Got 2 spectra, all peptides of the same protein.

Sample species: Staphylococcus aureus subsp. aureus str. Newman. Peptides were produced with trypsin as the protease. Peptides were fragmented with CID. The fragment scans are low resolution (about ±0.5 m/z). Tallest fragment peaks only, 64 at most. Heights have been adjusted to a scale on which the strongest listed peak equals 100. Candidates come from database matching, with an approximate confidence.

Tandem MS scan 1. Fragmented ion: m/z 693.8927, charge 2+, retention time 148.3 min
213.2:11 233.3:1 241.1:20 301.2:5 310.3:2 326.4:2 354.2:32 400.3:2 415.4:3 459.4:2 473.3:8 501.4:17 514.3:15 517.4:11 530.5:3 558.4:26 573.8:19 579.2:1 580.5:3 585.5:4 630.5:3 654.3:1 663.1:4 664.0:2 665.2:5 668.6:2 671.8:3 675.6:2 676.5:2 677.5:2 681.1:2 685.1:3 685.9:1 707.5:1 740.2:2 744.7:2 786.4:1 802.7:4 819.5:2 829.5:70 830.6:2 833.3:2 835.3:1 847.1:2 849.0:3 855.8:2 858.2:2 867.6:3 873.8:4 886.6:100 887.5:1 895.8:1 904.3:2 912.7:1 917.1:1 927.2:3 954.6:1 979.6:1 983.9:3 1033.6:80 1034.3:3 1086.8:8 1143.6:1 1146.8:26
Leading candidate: (+26)-TLLFGPFANVGPK (0.85)
What each peak is:
  886.6 y(9)
  1033.6 y(10)
  829.5 y(8)
  354.2 b(3)
  558.4 b(5)
  1146.8 y(11)
  241.1 b(2)
  573.8 y(11)^2
  501.4 b(4)
  514.3 y(5)
  517.4 y(10)^2
  213.2 a(2)
  1086.8 b(10)
  473.3 a(4)
  301.2 y(3)
  873.8 b(8)
  585.5 y(6)
  802.7 b(7)
  415.4 y(8)^2
  685.1 prec-18^2
  530.5 a(5)
  630.5 y(12)^2
  830.6 y(8) iso1
  887.5 y(9) iso1

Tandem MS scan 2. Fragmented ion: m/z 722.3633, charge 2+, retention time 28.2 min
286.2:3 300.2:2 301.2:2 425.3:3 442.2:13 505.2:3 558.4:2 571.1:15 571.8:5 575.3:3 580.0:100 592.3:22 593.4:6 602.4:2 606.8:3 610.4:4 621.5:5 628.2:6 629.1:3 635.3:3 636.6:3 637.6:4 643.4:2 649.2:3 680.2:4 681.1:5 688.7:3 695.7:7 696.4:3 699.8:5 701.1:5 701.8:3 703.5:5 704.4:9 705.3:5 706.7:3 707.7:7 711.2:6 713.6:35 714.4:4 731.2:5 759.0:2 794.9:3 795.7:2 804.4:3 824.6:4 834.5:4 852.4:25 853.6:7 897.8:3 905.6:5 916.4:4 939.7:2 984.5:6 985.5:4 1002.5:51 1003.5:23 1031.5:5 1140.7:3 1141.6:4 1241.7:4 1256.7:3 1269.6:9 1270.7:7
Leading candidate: (cam)-LDRPAIESSNER (0.85)
What each peak is:
  580.0 y(10)^2
  1002.5 y(9)
  713.6 prec-18^2
  852.4 b(7)
  1003.5 y(9) iso1
  592.3 y(5) or b(5)-18
  571.1 b(10)^2 or y(10)-18^2
  442.2 b(3)
  1269.6 b(11)
  704.4 y(6)-17
  853.6 b(7) iso1
  1270.7 b(11) iso1
  984.5 y(9)-18
  705.3 y(6)-17 iso1
  1241.7 a(11)
  610.4 b(5)
  1141.6 y(10)-17
  425.3 b(3)-17
  505.2 y(4)
  575.3 y(5)-17

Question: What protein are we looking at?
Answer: Probable malate:quinone oxidoreductase 2 (mqo2, P65424).

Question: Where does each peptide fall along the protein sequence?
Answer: LDRPAIESSNER (40-51), TLLFGPFANVGPK (314-326).

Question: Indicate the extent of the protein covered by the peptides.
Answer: Residues covered: 25; residues in the protein: 498; coverage: 5%.